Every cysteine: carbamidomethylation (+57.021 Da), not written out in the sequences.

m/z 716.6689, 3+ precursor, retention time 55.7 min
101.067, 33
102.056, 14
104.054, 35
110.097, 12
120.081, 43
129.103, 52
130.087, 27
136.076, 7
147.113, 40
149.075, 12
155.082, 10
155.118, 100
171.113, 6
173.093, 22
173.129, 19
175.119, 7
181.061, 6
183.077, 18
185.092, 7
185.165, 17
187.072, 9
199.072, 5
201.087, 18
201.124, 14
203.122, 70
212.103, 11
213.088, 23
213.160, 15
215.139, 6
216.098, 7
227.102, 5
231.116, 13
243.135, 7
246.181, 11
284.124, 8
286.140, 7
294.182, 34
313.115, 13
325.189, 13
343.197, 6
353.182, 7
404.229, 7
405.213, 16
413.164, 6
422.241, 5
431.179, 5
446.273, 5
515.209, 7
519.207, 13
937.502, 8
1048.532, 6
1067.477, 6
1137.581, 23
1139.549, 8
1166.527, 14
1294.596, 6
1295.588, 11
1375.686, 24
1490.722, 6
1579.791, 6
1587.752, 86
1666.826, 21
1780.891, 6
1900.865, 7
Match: VMQSDPDAEYRFMGVQFK (0.90)
Molecular formula: C95H142N24O29S2
Monoisotopic mass: 2146.9816 Da
Intensity explained: 46%
Cleavages seen: 7 of 17
Residues the ladder does not order: V1-M2, Q3-D5, A8-V15
Peak assignments:
- y13, 1587.752
- a2, 203.122
- y1-H2O, 129.103
- F immonium, 120.081
- y1, 147.113
- M immonium, 104.054
- y2, 294.182
- y1-NH3, 130.087
- y11, 1375.686
- y3-NH3, 405.213
- E immonium, 102.056
- b2, 231.116
- PDA internal, 284.124
- Y immonium, 136.076
- y3-H2O, 404.229
- y16-NH3, 1900.865
- y12, 1490.722
- PDAE internal, 413.164
- y3, 422.241

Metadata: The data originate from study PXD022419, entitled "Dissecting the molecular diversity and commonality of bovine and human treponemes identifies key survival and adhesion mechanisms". Sample conditions: material: cell pellet. Proteins were cut into peptides with trypsin. MS used: Q Exactive.